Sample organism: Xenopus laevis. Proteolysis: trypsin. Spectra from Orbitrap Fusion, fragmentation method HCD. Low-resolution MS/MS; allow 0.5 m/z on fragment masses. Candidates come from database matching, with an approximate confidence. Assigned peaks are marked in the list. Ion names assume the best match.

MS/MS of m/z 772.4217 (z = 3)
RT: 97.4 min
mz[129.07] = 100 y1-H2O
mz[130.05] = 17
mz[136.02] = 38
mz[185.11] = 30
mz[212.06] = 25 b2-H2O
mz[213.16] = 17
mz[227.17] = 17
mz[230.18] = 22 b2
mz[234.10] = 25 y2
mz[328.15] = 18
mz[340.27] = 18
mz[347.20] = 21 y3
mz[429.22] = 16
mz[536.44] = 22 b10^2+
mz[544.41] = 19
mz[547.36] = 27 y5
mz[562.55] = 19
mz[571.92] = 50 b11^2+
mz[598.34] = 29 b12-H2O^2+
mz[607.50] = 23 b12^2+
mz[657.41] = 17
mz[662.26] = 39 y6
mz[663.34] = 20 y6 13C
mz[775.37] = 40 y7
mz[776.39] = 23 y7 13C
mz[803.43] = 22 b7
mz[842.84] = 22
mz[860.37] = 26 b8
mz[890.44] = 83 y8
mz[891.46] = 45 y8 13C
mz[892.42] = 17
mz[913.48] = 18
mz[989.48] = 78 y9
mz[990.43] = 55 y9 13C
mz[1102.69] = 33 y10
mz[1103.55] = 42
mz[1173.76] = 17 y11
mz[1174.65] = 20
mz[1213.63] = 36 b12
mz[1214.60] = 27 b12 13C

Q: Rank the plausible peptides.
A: KTPESFLGPNAALVDLDSLISK
Chance of being right: 99%

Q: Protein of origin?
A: Epsin-1 isoform X1 (epn1.L, A0A8J1L7A0), residues 496 to 517 (not unique: other genes encoding it, 4).

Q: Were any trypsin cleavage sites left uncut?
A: 1 altogether: after K1.

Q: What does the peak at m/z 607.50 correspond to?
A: Assignment for m/z 607.50: b12^2+, i.e. the first 12 residues (KTPESFLGPNAA), charge 2+.